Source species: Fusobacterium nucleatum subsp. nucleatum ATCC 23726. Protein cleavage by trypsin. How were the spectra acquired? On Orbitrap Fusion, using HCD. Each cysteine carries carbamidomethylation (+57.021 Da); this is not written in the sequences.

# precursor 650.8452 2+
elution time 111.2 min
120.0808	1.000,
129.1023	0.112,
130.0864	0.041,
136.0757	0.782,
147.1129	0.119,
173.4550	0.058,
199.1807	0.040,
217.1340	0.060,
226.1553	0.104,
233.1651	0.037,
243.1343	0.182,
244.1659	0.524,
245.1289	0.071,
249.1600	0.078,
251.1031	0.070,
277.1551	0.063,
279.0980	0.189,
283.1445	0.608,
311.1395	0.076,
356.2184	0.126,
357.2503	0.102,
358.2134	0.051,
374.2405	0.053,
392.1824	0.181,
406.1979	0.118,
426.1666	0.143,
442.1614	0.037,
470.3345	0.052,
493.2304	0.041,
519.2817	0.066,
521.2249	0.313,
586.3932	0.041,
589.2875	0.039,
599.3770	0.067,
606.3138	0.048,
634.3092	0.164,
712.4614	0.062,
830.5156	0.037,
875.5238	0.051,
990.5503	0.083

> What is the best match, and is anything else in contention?
1) FYDYIELLPK 99%

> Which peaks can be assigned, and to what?
- 120.08: F immonium
- 136.08: Y immonium
- 283.14: a2
- 244.17: y2
- 521.22: internal DYIE
- 279.10: internal YD
- 243.13: internal IE
- 392.18: internal DYI
- 426.17: b3
- 356.22: internal IEL
- 147.11: y1
- 406.20: internal YIE
- 129.10: y1-H2O
- 226.16: y2-H2O
- 357.25: y3
- 990.55: y8
- 249.16: internal YI-CO
- 311.14: b2
- 251.10: internal YD-CO
- 599.38: y5
- 519.28: internal YIEL
- 277.16: internal YI
- 712.46: y6
- 470.33: y4
- 875.52: y7
- 130.09: y1-NH3
- 442.16: internal YDY

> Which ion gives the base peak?
Assignment for m/z 120.0808: F immonium, i.e. the immonium ion of phenylalanine.

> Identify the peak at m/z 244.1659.
The ion y2 gives the peak at m/z 244.1659; it corresponds to the last 2 residues (PK), charge 1+.

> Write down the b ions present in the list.
b2 and b3.